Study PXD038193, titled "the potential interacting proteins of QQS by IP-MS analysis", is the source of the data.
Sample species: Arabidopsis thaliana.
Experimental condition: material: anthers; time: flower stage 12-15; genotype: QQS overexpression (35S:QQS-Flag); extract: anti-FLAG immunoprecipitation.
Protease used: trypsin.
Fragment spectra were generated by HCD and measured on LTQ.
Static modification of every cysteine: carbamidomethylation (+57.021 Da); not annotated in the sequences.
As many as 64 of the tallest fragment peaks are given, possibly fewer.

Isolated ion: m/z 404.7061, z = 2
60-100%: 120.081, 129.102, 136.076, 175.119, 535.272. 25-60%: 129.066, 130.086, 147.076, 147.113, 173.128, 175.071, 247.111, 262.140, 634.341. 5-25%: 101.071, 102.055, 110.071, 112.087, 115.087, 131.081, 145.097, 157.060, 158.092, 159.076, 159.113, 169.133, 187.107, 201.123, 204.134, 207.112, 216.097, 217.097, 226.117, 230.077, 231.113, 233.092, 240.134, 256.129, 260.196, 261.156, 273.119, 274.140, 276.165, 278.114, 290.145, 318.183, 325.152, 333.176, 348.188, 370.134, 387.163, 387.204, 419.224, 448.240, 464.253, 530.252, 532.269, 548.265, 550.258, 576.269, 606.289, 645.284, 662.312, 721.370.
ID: SSVSSVDK
Match confidence: 0.99
Error: +0.3 ppm
Intensity explained: 35%
Precursor neutral mass: 807.398 Da
Termini: one end was not made by the enzyme
Residues whose order the peaks leave open: S5-V6
Ions assigned:
y1-H2O	129.102
y1-NH3	130.086
a2	147.076
y1	147.113
b2-H2O	157.060
b2	175.071
b3-H2O	256.129
y2	262.140
b3	274.140
y4	448.240
y5	535.272
y6	634.341
y7	721.370